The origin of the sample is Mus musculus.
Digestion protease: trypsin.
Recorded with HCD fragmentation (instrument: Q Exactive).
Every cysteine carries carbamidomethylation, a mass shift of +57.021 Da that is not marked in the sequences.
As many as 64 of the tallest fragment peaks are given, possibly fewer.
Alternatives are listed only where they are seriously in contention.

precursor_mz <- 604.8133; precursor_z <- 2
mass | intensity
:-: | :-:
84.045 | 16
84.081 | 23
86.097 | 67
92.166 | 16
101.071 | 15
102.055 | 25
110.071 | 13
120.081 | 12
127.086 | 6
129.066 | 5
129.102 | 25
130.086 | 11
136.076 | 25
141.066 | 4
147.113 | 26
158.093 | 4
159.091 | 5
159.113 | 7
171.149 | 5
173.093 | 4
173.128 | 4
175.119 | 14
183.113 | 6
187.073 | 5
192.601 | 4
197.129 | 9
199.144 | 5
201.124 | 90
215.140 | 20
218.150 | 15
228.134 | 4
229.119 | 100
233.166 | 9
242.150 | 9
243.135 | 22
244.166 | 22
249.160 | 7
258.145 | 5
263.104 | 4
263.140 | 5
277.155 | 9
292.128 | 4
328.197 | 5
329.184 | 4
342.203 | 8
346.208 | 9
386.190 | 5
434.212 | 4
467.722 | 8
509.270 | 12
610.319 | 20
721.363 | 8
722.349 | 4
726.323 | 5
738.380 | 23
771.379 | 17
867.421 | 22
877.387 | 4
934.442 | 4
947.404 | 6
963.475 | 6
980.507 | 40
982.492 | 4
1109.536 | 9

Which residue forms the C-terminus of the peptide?
Lysine (K).

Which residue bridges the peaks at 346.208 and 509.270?
The gap is 163.062, which matches tyrosine (Y), residue mass 163.063.

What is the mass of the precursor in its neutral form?
Mass (neutral) 1207.612 Da, computed as (m/z − 1.00728) × 2.

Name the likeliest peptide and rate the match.
VELEQTYQAK (prob. 99%)

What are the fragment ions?
m/z 84.05: immonium E-H2O
m/z 84.08: immonium K-NH3
m/z 86.10: immonium L/I
m/z 101.07: immonium Q
m/z 102.06: immonium E
m/z 129.10: y_1-H2O
m/z 130.09: y_1-NH3
m/z 136.08: immonium Y
m/z 147.11: y_1
m/z 201.12: a_2
m/z 215.14: int. EL-CO
m/z 218.15: y_2
m/z 229.12: b_2
m/z 243.14: int. EL
m/z 292.13: int. YQ
m/z 328.20: y_3-H2O
m/z 329.18: y_3-NH3
m/z 342.20: b_3
m/z 346.21: y_3
m/z 434.21: y_7(2+)
m/z 509.27: y_4
m/z 610.32: y_5
m/z 738.38: y_6
m/z 867.42: y_7
m/z 963.48: y_8-NH3
m/z 980.51: y_8
m/z 1109.54: y_9

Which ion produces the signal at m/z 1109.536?
The m/z 1109.536 peak is y_9, meaning the last 9 residues (ELEQTYQAK), charge 1+.

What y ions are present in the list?
y1, y2, y3, y4, y5, y6, y7, y8 and y9.

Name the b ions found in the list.
b2 and b3.